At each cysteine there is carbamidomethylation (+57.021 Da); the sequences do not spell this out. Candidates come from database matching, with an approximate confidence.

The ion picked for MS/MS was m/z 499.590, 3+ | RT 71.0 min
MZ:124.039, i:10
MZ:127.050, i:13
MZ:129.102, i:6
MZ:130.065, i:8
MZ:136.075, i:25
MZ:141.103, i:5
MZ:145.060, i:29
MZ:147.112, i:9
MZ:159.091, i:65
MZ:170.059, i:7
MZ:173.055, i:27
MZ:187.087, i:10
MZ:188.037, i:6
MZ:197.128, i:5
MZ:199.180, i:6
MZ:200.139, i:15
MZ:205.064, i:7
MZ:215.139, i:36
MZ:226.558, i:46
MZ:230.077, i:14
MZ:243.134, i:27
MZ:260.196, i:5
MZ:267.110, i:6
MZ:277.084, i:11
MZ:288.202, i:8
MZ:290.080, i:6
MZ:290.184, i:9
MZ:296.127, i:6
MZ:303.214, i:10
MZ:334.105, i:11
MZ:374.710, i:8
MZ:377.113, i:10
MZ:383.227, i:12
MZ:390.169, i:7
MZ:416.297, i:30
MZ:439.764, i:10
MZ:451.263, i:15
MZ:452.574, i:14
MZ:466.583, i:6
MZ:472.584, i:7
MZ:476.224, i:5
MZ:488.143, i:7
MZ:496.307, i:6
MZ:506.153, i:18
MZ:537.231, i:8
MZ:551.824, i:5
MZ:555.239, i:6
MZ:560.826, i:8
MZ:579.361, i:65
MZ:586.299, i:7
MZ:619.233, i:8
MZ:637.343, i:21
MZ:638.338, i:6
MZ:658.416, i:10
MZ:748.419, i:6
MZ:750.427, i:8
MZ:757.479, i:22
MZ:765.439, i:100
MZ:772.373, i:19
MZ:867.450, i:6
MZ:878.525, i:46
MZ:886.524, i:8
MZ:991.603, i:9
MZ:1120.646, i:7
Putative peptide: DGGM[+15.9949]EIIWYLRK (confident, 99%)
Calculated monoisotopic mass: 1495.7493 Da
Intensity explained: 68%
Protein: ABC-type dipeptide transport system, periplasmic component (Ferpe_1837, H9UEE5)
Protein's organism: Fervidobacterium pennivorans
Observed mass: 1495.748 Da
Residues whose order the peaks leave open: D1-G2
Fragment annotation:
147.112 y1
303.214 y2
416.297 y3
579.361 y4
290.184 y4++
765.439 y5
383.227 y5++
878.525 y6
439.764 y6++
991.603 y7
496.307 y7++
1120.646 y8
560.826 y8++
173.055 b2
230.077 b3
377.113 b4
506.153 b5
619.233 b6
129.102 y1-H2O
200.139 y3-NH3++
748.419 y5-NH3
374.710 y5-NH3++
551.824 y8-H2O++
488.143 b5-H2O
555.239 b6-CH4SO
145.060 a2
205.064 internal GM[+15.9949]
215.139 internal EI-CO
243.134 internal EI
277.084 internal M[+15.9949]E
334.105 internal GM[+15.9949]E
390.169 internal M[+15.9949]EI
136.075 Y immonium
159.091 W immonium

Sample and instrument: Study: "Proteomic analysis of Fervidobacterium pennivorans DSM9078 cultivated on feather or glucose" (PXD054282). Sampled organism(s): Fervidobacterium pennivorans DSM 9078. The sample: strain: DSM 9078; genome: CP003260. The protein sample was treated with trypsin for digestion. Instrument for these spectra: Orbitrap Exploris 480.